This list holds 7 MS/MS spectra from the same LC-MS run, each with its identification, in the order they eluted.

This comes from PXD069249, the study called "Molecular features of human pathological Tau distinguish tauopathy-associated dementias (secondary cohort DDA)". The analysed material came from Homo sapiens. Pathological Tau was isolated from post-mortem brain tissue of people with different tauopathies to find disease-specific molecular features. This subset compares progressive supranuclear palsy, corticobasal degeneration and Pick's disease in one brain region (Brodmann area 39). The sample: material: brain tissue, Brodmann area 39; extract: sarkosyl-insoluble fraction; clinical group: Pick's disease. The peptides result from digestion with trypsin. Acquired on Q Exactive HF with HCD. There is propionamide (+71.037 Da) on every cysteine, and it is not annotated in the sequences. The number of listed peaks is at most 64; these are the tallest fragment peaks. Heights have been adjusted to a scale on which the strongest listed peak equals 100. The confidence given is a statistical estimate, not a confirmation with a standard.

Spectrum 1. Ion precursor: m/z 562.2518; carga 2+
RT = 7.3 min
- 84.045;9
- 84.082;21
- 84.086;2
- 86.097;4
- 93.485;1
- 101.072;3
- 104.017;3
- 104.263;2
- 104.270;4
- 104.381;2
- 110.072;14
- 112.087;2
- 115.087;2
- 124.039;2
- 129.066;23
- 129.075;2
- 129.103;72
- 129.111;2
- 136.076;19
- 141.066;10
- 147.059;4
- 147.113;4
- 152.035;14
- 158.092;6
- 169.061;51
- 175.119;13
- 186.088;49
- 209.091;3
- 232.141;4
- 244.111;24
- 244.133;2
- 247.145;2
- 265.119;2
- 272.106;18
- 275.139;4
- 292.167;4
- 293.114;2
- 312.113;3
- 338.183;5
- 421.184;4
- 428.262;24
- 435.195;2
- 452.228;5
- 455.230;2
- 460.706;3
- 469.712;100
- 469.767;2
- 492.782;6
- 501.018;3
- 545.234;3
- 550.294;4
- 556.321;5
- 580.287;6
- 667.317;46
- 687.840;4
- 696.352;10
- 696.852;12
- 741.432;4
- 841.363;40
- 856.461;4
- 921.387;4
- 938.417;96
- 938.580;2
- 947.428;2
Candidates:
* GQPCSQNYR (0.99)
Modifications: only the fixed ones
Taxon: Homo sapiens
Identified fragments: immonium Q-NH3 = 84.045, immonium Q = 101.072, immonium R-NH3 = 112.087, immonium Y = 136.076, a2 = 158.092, b2-NH3 = 169.061, y1 = 175.119, b2 = 186.088, int. PC-CO = 244.111, int. PC = 272.106, y2 = 338.183, y6++ = 421.184, y3 = 452.228, y7-H2O++ = 460.706, y7++ = 469.712, y4 = 580.287, y5 = 667.317, y6 = 841.363, y7-NH3 = 921.387, y7 = 938.417

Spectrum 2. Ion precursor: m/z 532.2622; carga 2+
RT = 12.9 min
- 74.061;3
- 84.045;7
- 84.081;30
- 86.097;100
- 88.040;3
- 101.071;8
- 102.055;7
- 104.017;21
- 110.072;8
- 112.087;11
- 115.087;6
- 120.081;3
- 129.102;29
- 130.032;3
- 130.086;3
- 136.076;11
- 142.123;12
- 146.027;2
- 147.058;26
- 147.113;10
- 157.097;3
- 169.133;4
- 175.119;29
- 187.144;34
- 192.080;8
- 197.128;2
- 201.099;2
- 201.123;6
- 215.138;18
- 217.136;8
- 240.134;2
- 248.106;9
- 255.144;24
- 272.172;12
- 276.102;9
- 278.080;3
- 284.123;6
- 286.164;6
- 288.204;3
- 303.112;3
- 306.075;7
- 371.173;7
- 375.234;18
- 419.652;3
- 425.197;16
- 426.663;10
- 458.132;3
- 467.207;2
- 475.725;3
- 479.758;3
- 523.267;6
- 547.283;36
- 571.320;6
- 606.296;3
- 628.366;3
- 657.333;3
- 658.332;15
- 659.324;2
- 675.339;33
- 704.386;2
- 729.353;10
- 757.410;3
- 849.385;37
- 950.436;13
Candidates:
* ITCQGDSLR (0.99)
Modifications: only the fixed ones
Taxon: Homo sapiens
Identified fragments: immonium T = 74.061, immonium Q-NH3 = 84.045, immonium L/I = 86.097, immonium D = 88.040, immonium Q = 101.071, immonium R-NH3 = 112.087, y1 = 175.119, a2 = 187.144, b2-H2O = 197.128, int. SL = 201.123, b2 = 215.138, int. TC-CO = 248.106, int. TC = 276.102, y2 = 288.204, int. CQ = 303.112, b3-H2O = 371.173, y3 = 375.234, y7++ = 425.197, y8-NH3++ = 467.207, y8++ = 475.725, y5 = 547.283, y6-H2O = 657.333, y6 = 675.339, y7 = 849.385, y8 = 950.436

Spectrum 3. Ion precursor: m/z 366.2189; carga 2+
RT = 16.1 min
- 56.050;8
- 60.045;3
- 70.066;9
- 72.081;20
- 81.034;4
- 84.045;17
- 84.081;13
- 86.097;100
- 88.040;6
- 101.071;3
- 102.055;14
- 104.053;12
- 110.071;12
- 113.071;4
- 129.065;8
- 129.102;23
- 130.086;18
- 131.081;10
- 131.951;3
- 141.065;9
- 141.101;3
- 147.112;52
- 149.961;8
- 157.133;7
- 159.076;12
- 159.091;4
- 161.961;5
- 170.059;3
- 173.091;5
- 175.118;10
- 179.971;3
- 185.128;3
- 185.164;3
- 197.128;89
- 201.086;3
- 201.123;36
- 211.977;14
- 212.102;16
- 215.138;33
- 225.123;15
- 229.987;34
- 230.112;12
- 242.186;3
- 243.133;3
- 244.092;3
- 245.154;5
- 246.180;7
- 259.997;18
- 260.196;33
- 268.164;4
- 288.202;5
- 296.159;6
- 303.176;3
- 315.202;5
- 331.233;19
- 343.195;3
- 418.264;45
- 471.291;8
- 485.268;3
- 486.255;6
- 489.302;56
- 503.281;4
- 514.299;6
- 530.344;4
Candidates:
* ELASALK (0.99)
Modifications: none
Identified fragments: immonium S = 60.045, immonium E-H2O = 84.045, immonium K-NH3 = 84.081, immonium L/I = 86.097, a1 = 102.055, y1-H2O = 129.102, y1-NH3 = 130.086, int. AS-CO = 131.081, int. AS-H2O = 141.065, y1 = 147.112, int. LA-CO = 157.133, int. AS = 159.076, int. LA = 185.128, y4-NH3++ = 201.123, int. ASA-H2O = 212.102, a2 = 215.138, b2-H2O = 225.123, int. ASA = 230.112, y2-H2O = 242.186, b2 = 243.133, y5++ = 245.154, y2 = 260.196, b3-H2O = 296.159, y3 = 331.233, int. LASA = 343.195, y4 = 418.264, y5-H2O = 471.291, y5 = 489.302

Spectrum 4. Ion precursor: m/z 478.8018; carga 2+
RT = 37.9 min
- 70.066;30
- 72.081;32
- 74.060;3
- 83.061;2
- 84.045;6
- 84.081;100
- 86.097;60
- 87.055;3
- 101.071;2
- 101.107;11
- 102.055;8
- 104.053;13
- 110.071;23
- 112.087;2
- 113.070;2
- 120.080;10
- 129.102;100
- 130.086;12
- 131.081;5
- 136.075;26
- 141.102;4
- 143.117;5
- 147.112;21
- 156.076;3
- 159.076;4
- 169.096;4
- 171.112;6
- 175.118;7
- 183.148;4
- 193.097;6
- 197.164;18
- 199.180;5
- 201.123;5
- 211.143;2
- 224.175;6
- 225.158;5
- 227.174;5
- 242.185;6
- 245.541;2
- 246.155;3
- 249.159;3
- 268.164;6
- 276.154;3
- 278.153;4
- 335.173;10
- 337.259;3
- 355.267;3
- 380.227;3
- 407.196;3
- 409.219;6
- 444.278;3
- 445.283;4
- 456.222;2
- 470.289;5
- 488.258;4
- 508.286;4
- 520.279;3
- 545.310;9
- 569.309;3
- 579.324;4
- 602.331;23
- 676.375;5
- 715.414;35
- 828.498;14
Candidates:
* KLLGPLGMK (0.99)
Modifications: none
Taxon: Homo sapiens
Identified fragments: immonium P = 70.066, immonium K-NH3 = 84.081, immonium L/I = 86.097, a1 = 101.107, immonium M = 104.053, y1-H2O = 129.102, y1-NH3 = 130.086, y1 = 147.112, b2-H2O = 224.175, b2-NH3 = 225.158, b2 = 242.185, int. LGP = 268.164, y2 = 278.153, y3 = 335.173, b3-H2O = 337.259, b3 = 355.267, p-NH3++ = 470.289, y5 = 545.310, y6 = 602.331, y7 = 715.414, y8 = 828.498

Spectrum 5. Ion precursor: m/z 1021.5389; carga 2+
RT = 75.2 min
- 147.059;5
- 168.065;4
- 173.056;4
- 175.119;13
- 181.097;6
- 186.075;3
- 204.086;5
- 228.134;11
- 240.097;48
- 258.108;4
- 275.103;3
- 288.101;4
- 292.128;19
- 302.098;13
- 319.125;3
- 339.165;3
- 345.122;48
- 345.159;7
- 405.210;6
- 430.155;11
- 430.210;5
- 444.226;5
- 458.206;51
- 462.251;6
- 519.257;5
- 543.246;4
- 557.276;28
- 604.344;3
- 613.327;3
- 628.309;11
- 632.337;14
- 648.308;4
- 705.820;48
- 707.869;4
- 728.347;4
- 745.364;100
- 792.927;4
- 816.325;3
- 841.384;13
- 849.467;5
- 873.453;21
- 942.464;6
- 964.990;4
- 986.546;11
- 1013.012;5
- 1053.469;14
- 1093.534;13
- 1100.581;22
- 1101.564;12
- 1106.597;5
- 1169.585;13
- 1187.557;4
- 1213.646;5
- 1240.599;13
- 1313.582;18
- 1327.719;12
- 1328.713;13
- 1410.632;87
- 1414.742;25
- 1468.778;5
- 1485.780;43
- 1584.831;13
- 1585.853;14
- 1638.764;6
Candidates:
* (+42.01)-ACGLVASNLNLKPGECLR (0.90)
Modifications: acetylation on the N-terminus
Taxon: Homo sapiens
Identified fragments: y1 = 175.119, int. NL = 228.134, b2 = 288.101, b3 = 345.122, int. CGL = 345.159, a4 = 430.210, int. CGLV = 444.226, b4 = 458.206, y3 = 462.251, b5 = 557.276, b6 = 628.309, y5 = 648.308, y12++ = 707.869, y6-NH3 = 728.347, y6 = 745.364, y14++ = 792.927, y15++ = 849.467, y7 = 873.453, b9 = 942.464, y17++ = 964.990, y8 = 986.546, p-NH3++ = 1013.012, y9 = 1100.581, b11 = 1169.585, y11 = 1327.719, y11 isotope = 1328.713, y12 = 1414.742, y13-NH3 = 1468.778, y13 = 1485.780, y14 = 1584.831

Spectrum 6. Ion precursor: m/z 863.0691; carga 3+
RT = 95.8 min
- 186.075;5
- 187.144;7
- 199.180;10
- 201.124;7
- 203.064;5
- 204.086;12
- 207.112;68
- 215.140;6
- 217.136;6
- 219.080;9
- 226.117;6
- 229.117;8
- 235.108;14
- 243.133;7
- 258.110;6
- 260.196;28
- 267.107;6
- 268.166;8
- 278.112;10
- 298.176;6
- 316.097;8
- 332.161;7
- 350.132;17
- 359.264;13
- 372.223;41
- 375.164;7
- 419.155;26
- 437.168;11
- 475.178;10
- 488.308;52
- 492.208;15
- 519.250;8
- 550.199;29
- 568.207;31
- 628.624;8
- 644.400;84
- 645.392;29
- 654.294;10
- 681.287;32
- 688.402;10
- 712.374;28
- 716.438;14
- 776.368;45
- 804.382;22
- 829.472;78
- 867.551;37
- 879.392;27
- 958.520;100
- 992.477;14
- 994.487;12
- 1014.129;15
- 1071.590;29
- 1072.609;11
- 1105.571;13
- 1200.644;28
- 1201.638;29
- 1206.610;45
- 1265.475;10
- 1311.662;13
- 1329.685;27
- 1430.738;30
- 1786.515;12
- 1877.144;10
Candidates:
* SFDSMISTNCTEELENAGVEVLK (0.99)
Modifications: only the fixed ones
Taxon: Homo sapiens
Identified fragments: int. IS = 201.124, int. DS = 203.064, a2 = 207.112, int. EL-CO = 215.140, int. SM = 219.080, int. VE = 229.117, b2 = 235.108, int. EL = 243.133, y2 = 260.196, int. SMI = 332.161, b3 = 350.132, y3 = 359.264, b4-H2O = 419.155, b4 = 437.168, y4 = 488.308, b5-H2O = 550.199, b5 = 568.207, y6 = 644.400, b6 = 681.287, y8 = 829.472, y9 = 958.520, y10 = 1071.590, y11 = 1200.644, y11 isotope = 1201.638, y12-H2O = 1311.662, y12 = 1329.685, y13 = 1430.738

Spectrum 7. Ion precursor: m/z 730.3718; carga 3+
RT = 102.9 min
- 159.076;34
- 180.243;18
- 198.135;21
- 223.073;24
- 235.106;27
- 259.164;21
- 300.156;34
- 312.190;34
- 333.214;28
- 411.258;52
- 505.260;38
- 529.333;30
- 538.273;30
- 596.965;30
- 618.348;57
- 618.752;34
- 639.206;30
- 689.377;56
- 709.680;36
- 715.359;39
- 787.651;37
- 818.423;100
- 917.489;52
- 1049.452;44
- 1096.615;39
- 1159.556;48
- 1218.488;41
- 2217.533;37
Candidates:
* TPLVPGFECSGIVEALGDSVK (0.90)
Modifications: only the fixed ones
Taxon: Homo sapiens
Identified fragments: int. VEA = 300.156, b3 = 312.190, y3 = 333.214, b4 = 411.258, y5 = 505.260, y6 = 618.348, y7 = 689.377, y8 = 818.423, y9 = 917.489